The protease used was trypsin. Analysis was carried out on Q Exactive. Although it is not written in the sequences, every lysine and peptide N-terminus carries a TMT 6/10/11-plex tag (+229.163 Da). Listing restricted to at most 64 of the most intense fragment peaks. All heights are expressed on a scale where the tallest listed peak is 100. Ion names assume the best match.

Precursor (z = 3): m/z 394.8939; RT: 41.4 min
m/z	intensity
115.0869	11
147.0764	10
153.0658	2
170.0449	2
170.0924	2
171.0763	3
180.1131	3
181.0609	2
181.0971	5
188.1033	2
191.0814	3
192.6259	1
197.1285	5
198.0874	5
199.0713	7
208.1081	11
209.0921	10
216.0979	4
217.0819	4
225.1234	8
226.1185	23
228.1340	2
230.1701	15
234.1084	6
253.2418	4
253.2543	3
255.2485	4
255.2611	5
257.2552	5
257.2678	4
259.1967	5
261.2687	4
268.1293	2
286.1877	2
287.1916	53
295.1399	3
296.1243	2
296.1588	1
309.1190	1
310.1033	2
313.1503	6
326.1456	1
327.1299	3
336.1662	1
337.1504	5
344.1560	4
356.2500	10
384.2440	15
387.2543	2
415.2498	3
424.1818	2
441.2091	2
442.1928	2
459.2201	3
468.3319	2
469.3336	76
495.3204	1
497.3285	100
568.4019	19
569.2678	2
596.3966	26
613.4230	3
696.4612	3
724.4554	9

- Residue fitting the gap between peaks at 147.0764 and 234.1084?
  The separation is 87.0320, consistent with serine (S) at residue mass 87.0320.

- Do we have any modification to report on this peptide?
  No modifications to list.

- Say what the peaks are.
  147.0764: y(1)
234.1084: y(2)
459.2201: y(4)
287.1916: b(1)
384.2440: b(2)
497.3285: b(3)
596.3966: b(4)
724.4554: b(5)
216.0979: y(2)-H2O
217.0819: y(2)-NH3
344.1560: y(3)-H2O
441.2091: y(4)-H2O
442.1928: y(4)-NH3
569.2678: y(5)-H2O
259.1967: a(1)
356.2500: a(2)
469.3336: a(3)
568.4019: a(4)
696.4612: a(5)
226.1185: int. QP
228.1340: int. VQ
295.1399: int. PQS-H2O
313.1503: int. PQS
230.1701: cleaved tag

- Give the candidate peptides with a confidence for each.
  GPLVQPQSQ [firm, 99%]

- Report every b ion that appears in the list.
  b1, b2, b3, b4 and b5.

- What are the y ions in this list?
  y1, y2 and y4.

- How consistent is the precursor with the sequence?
  The error is -0.7 ppm relative to the theoretical m/z of 394.8942.

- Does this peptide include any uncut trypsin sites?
  Zero missed sites.